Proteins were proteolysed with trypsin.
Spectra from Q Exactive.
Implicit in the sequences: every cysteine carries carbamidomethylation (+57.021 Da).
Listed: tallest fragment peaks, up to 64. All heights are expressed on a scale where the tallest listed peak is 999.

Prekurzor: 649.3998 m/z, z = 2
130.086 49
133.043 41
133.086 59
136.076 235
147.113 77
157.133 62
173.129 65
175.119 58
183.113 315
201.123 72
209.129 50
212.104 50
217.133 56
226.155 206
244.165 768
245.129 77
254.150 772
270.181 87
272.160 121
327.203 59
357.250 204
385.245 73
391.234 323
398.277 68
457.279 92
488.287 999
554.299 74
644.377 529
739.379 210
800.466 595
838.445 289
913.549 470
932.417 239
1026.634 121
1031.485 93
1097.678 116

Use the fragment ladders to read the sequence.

Precursor neutral mass is 1296.785 Da (m/z 649.3998, charge state 2+).

Beginning at water plus a proton (19.018), read the y ions from the C-terminus:
y1 147.113: +128.095 = K
y2 244.165: +97.052 = P
y3 391.234: +147.069 = F
y4 488.287: +97.053 = P
y(n) 644.377: +156.090 = a gap, perhaps R, or G + V
y(n) 800.466: +156.089 = a gap, perhaps R, or G + V
y(n) 913.549: +113.083 = L/I
y(n) 1026.634: +113.085 = L/I
y(n) 1097.678: +71.044 = A
From the last y ion to the intact peptide (MH+): 200.11 = a gap, perhaps L/I + S, or T + V

b series, N-terminal end first, starting from the mass of a proton (1.007):
b2 201.123: +200.116 = a gap, perhaps L/I + S, or T + V
b3 272.160: +71.037 = A
b4 385.245: +113.085 = L/I

Partial sequence: [200.116 Da]ALL[156.089 Da][156.090 Da]PFPK. Each L may be isoleucine.

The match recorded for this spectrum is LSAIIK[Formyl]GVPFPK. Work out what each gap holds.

LS accounts for the 200.116 gap (calc. 200.116).
K[Formyl] accounts for the 156.089 gap (calc. 156.090).
GV accounts for the 156.090 gap (calc. 156.090).
The whole peptide comes to 1296.781 Da, against 1296.785 measured.

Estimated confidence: fairly confident, 90%
Fragment assignments:
ion	m/z
y1-NH3	130.09
y1	147.11
a2	173.13
b2-H2O	183.11
b2	201.12
int(PF-CO)	217.13
y2-H2O	226.16
y2	244.17
int(PF)	245.13
b3-H2O	254.15
int(IK[Formyl])	270.18
b3	272.16
int(IK[Formyl]G)	327.20
a4	357.25
b4	385.25
y3	391.23
y8 2+	457.28
y4	488.29
y6	644.38
y7	800.47
y8	913.55
y9	1026.63
y10	1097.68